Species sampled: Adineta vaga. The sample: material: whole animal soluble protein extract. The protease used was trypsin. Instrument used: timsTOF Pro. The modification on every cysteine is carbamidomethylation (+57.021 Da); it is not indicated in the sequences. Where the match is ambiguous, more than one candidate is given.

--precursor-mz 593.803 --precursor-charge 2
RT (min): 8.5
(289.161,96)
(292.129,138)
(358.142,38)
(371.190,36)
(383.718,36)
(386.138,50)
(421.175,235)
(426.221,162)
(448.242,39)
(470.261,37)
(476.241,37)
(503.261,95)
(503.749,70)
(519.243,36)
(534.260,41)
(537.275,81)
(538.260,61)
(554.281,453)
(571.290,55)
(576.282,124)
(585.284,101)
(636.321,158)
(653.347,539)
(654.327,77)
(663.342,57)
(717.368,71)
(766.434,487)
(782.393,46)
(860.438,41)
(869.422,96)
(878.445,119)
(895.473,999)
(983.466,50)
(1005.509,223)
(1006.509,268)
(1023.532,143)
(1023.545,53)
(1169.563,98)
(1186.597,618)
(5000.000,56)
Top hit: YQELVQHNR
Estimated probability: 0.99
Share of listed intensity explained: 81%
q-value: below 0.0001
Observed mass: 1185.591 Da
Peak labels: 289.16 y2, 292.13 b2, 371.19 internal QEL, 383.72 y6^2, 421.18 b3, 426.22 y3, 448.24 y7^2, 470.26 internal QELV, 503.26 y8-18^2, 534.26 b4, 554.28 y4, 585.28 precursor-17^2, 636.32 y5-17, 653.35 y5, 766.43 y6, 878.45 y7-17, 895.47 y7, 1005.51 y8-18, 1006.51 y8-17, 1023.53 y8, 1186.60 precursor